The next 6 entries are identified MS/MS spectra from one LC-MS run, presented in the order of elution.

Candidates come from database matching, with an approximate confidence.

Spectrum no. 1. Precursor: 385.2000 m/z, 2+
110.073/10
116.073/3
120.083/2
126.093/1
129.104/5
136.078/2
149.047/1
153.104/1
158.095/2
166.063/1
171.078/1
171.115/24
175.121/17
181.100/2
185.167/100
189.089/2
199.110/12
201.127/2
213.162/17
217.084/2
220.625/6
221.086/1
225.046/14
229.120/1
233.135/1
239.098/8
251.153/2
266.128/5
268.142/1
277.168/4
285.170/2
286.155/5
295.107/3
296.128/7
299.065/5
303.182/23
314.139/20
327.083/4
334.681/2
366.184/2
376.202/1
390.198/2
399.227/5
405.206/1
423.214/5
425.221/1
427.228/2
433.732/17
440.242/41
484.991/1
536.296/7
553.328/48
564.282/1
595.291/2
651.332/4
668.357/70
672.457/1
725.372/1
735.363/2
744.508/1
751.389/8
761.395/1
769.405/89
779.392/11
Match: TDIHQR, probability 90%
Modified residues: none
Stretches of unproven order: none
Peak identities: 110.07 -> immonium H, 158.10 -> y1-NH3, 175.12 -> y1, 189.09 -> a2, 217.08 -> b2, 277.17 -> y4^2, 285.17 -> y2-H2O, 286.16 -> y2-NH3, 303.18 -> y2, 334.68 -> y5^2, 366.18 -> int(DIH), 376.20 -> prec-H2O^2, 423.21 -> y3-NH3, 440.24 -> y3, 536.30 -> y4-NH3, 553.33 -> y4, 595.29 -> b5, 651.33 -> y5-NH3, 668.36 -> y5, 769.41 -> prec

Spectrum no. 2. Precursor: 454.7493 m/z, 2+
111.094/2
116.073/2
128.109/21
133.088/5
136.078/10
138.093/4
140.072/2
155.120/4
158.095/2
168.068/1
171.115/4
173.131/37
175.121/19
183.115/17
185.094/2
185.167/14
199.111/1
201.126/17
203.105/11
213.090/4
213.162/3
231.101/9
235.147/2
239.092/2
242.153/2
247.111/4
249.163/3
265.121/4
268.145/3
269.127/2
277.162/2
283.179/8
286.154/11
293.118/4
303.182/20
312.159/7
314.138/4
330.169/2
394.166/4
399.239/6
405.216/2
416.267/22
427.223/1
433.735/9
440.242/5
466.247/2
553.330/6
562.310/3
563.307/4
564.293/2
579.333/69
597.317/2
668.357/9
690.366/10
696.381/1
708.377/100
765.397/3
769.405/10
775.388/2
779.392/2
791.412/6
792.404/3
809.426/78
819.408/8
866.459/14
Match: VTEYIQR, probability 99%
Modified residues: none
Stretches of unproven order: none
Peak identities: 136.08 -> immonium Y, 158.10 -> y1-NH3, 173.13 -> a2, 175.12 -> y1, 183.12 -> b2-H2O, 201.13 -> b2, 203.11 -> int(TE-CO), 213.09 -> int(TE-H2O), 231.10 -> int(TE), 242.15 -> int(IQ), 265.12 -> int(EY-CO), 286.15 -> y2-NH3, 293.12 -> int(EY), 303.18 -> y2, 312.16 -> b3-H2O, 330.17 -> b3, 394.17 -> int(TEY), 399.24 -> y3-NH3, 405.22 -> y6^2, 416.27 -> y3, 562.31 -> y4-NH3, 579.33 -> y4, 690.37 -> y5-H2O, 708.38 -> y5, 791.41 -> y6-H2O, 792.40 -> y6-NH3, 809.43 -> y6

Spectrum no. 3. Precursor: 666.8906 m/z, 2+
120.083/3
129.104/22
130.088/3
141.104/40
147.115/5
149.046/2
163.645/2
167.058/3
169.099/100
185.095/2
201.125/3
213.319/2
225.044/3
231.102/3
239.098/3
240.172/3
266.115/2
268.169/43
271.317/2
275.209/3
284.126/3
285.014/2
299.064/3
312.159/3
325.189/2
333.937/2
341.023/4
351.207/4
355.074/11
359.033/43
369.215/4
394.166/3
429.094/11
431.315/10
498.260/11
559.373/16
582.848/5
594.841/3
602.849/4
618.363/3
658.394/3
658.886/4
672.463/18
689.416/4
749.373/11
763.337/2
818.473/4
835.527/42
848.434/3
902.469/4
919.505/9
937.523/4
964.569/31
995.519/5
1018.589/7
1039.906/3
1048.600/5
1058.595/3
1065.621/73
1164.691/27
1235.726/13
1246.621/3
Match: PAVTEYIQRKK, probability 99%
Modified residues: none
Stretches of unproven order: none
Peak identities: 129.10 -> y1-H2O, 130.09 -> y1-NH3, 141.10 -> a2, 147.12 -> y1, 169.10 -> b2, 201.13 -> int(VT), 231.10 -> int(TE), 240.17 -> a3, 268.17 -> b3, 275.21 -> y2, 351.21 -> b4-H2O, 369.22 -> b4, 394.17 -> int(TEY), 431.32 -> y3, 498.26 -> b5, 559.37 -> y4, 582.85 -> y9^2, 618.36 -> y10^2, 672.46 -> y5, 835.53 -> y6, 902.47 -> b8, 964.57 -> y7, 1048.60 -> y8-NH3, 1065.62 -> y8, 1164.69 -> y9, 1235.73 -> y10

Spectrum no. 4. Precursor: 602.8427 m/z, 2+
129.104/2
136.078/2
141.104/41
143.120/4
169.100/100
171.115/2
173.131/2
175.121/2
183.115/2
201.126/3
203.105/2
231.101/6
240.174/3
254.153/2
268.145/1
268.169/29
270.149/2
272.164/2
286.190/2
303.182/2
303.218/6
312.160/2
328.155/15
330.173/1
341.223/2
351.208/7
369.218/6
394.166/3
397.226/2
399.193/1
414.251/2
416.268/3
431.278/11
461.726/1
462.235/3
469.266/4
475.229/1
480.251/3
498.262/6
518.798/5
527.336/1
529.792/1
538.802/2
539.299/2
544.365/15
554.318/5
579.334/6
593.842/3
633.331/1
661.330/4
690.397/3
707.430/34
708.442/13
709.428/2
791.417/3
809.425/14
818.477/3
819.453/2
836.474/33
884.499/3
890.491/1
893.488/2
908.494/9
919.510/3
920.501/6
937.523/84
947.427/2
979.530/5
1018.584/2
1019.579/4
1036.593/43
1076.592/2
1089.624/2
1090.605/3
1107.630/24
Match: PAVTEYIQRK, probability 99%
Modified residues: none
Stretches of unproven order: none
Peak identities: 129.10 -> y1-H2O, 136.08 -> immonium Y, 141.10 -> a2, 143.12 -> int(AV-CO), 169.10 -> b2, 171.12 -> int(AV), 173.13 -> int(VT-CO), 183.12 -> int(VT-H2O), 201.13 -> int(VT), 203.11 -> int(TE-CO), 231.10 -> int(TE), 240.17 -> a3, 254.15 -> int(AVT-H2O), 268.17 -> b3, 272.16 -> int(AVT), 286.19 -> y2-NH3, 303.22 -> y2, 312.16 -> int(VTE-H2O), 330.17 -> int(VTE), 341.22 -> a4, 351.21 -> b4-H2O, 369.22 -> b4, 394.17 -> int(TEY), 414.25 -> y3-NH3, 431.28 -> y3, 469.27 -> y7^2, 480.25 -> b5-H2O, 498.26 -> b5, 518.80 -> y8^2, 527.34 -> y4-NH3, 529.79 -> b9^2, 544.37 -> y4, 554.32 -> y9^2, 593.84 -> prec-H2O^2, 633.33 -> a6, 661.33 -> b6, 690.40 -> y5-NH3, 707.43 -> y5, 819.45 -> y6-NH3, 836.47 -> y6, 919.51 -> y7-H2O, 920.50 -> y7-NH3, 937.52 -> y7, 1018.58 -> y8-H2O, 1036.59 -> y8, 1089.62 -> y9-H2O, 1090.61 -> y9-NH3, 1107.63 -> y9

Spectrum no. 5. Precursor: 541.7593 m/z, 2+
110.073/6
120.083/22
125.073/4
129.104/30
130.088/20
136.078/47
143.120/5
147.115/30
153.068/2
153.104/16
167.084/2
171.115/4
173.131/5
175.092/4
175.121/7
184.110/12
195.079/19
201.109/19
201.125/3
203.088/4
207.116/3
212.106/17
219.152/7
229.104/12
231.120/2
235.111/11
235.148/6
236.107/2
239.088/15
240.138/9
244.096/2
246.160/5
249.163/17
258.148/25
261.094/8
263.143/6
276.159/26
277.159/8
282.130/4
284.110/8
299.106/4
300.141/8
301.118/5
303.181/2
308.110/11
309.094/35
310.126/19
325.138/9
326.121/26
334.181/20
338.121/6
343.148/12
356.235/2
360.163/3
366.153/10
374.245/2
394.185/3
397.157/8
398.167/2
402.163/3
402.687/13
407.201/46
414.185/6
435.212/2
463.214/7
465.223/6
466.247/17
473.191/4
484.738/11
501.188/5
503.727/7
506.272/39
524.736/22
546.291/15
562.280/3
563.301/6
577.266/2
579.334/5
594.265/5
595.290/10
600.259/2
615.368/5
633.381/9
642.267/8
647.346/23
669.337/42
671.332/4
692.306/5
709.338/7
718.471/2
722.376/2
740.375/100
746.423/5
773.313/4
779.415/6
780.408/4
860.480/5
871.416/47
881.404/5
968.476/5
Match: NPMAYVMEK, probability 99%
Modified residues: none
Stretches of unproven order: none
Peak identities: 129.10 -> y1-H2O, 130.09 -> y1-NH3, 136.08 -> immonium Y, 147.12 -> y1, 175.09 -> int(MA-CO), 184.11 -> a2, 195.08 -> b2-NH3, 201.11 -> int(PM-CO), 203.09 -> int(MA), 207.12 -> int(AY-CO), 212.11 -> b2, 229.10 -> int(PM), 231.12 -> int(VM), 235.11 -> int(AY), 235.15 -> int(YV-CO), 258.15 -> y2-H2O, 261.09 -> int(ME), 263.14 -> int(YV), 276.16 -> y2, 300.14 -> int(PMA), 325.14 -> b3-H2O, 326.12 -> b3-NH3, 334.18 -> int(AYV), 343.15 -> b3, 360.16 -> int(VME), 366.15 -> int(MAY), 394.19 -> int(YVM), 397.16 -> b4-NH3, 407.20 -> y3, 414.19 -> b4, 465.22 -> int(MAYV), 484.74 -> y8^2, 506.27 -> y4, 562.28 -> int(PMAYV), 669.34 -> y5, 740.38 -> y6, 871.42 -> y7, 968.48 -> y8

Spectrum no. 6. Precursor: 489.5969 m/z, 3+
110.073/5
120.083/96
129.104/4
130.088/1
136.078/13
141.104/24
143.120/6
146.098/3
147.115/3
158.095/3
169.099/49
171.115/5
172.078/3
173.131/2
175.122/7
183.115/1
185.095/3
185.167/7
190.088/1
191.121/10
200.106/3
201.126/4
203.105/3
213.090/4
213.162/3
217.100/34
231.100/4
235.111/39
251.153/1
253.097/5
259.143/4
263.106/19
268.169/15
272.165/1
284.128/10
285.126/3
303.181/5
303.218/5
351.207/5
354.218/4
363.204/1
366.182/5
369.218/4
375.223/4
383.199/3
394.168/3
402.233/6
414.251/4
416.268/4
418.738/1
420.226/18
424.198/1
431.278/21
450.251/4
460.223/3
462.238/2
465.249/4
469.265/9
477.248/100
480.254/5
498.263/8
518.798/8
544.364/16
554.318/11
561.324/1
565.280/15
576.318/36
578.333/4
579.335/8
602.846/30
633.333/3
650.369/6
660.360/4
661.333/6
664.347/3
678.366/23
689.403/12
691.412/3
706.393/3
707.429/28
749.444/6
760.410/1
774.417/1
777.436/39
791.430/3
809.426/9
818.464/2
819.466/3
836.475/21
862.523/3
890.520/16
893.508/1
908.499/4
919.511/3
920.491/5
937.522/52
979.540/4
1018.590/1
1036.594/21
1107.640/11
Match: FDPAVTEYIQRK, probability 99%
Modified residues: none
Stretches of unproven order: none
Peak identities: 120.08 -> immonium F, 129.10 -> y1-H2O, 130.09 -> y1-NH3, 136.08 -> immonium Y, 147.12 -> y1, 235.11 -> a2, 263.11 -> b2, 268.17 -> int(PAV), 272.17 -> int(AVT), 284.13 -> int(DPA), 303.22 -> y2, 354.22 -> y5^2, 369.22 -> int(PAVT), 383.20 -> int(DPAV), 394.17 -> int(TEY), 402.23 -> y10^3, 414.25 -> y3-NH3, 418.74 -> y6^2, 431.28 -> y3, 469.27 -> y7^2, 498.26 -> int(PAVTE), 518.80 -> y8^2, 544.36 -> y4, 554.32 -> y9^2, 561.32 -> int(YIQR), 602.85 -> y10^2, 660.36 -> y11^2, 661.33 -> int(PAVTEY), 707.43 -> y5, 818.46 -> y6-H2O, 836.48 -> y6, 919.51 -> y7-H2O, 920.49 -> y7-NH3, 937.52 -> y7, 1018.59 -> y8-H2O, 1036.59 -> y8, 1107.64 -> y9

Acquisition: The sample analysed here came from Homo sapiens. Fragmentation mode: HCD.